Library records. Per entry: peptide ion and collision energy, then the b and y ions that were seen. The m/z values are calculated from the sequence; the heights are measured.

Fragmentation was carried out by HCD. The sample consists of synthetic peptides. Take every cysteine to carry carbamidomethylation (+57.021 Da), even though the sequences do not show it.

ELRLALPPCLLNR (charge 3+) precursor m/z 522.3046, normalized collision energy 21
289.162 1 y2
348.724 5 b6²⁺
386.710 2 y6²⁺
397.250 18 b7²⁺
402.246 5 y3
435.237 100 y7²⁺
445.777 3 b8²⁺
515.330 7 y4
525.792 4 b9²⁺
582.334 2 b10²⁺
583.356 6 b5
675.361 6 y5
696.440 56 b6
772.413 29 y6
869.466 8 y7

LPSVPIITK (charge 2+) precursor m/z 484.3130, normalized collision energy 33
147.113 11 y1
211.144 23 b2
248.160 18 y2
286.194 3 y5²⁺
298.176 5 b3
361.245 14 y3
397.245 6 b4
427.771 100 y8²⁺
474.329 2 y4
494.297 7 b5
571.381 91 y5
607.381 7 b6
670.450 20 y6
757.482 66 y7
854.535 25 y8

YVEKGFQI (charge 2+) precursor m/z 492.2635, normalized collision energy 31
132.102 85 y1
260.160 15 y2
263.139 54 b2
392.182 9 b3
426.716 4 b7²⁺
520.277 4 b4
577.298 10 b5
592.345 31 y5
721.388 100 y6
724.366 20 b6
820.456 42 y7
852.425 12 b7

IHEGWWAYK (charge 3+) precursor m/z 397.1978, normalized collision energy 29
147.113 85 y1
251.150 97 b2
310.176 75 y2
312.150 4 b5²⁺
380.193 27 b3
381.213 100 y3
437.214 25 b4
567.293 37 y4
623.294 18 b5
809.373 4 b6

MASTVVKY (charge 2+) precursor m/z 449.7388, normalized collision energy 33
182.081 20 y1
203.085 50 b2
290.117 9 b3
310.176 100 y2
391.165 1 b4
409.245 35 y3
490.233 2 b5
508.313 17 y4
609.361 8 y5
696.393 32 y6
767.430 27 y7

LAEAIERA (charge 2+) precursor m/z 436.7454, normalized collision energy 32
185.128 36 b2
244.645 4 y4²⁺
246.156 12 y2
314.171 8 b3
375.199 20 y3
385.208 3 b4
392.222 2 b7²⁺
488.283 31 y4
559.320 56 y5
688.362 100 y6
759.400 64 y7

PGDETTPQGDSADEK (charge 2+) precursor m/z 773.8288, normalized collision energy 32
147.113 8 y1
155.081 7 b2
270.108 37 b3
276.155 17 y2
391.182 7 y3
399.151 37 b4
462.219 4 y4
500.199 9 b5
549.251 24 y5
601.246 12 b6
664.278 3 y6
721.300 22 y7
849.358 4 y8
946.411 100 y9
998.406 3 b10
1047.459 24 y10
1148.507 12 y11
1271.502 3 b13
1277.549 2 y12
1449.598 7 y14

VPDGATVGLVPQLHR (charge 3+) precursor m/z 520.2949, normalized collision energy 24
175.119 3 y1
197.128 4 b2
312.178 3 y2
325.690 71 y5²⁺
375.224 5 y6²⁺
425.262 4 y3
460.277 2 y8²⁺
509.811 2 y9²⁺
541.262 3 b6
553.320 5 y4
624.365 3 y12²⁺
640.330 1 b7
650.373 100 y5
681.878 8 y13²⁺
697.352 21 b8
730.404 17 y14²⁺
749.442 3 y6
810.436 40 b9
909.504 11 b10
919.547 4 y8

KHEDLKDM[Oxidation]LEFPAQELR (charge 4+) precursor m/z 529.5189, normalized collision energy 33
175.119 29 y1
266.161 10 b2
273.156 3 y4²⁺
288.203 39 y2
312.161 1 b5²⁺
357.201 42 y6²⁺
395.204 5 b3
417.246 41 y3
419.204 7 b10³⁺
430.735 2 y7²⁺
468.227 3 b11³⁺
507.240 8 b8²⁺
510.231 6 b4
545.304 100 y4
563.782 17 b9²⁺
616.341 46 y5
623.315 14 b5
625.316 1 y10²⁺
628.303 43 b10²⁺
701.837 64 b11²⁺
713.394 37 y6
751.410 2 b6
785.882 3 b13²⁺
860.462 4 y7
866.437 2 b7
1126.556 1 b9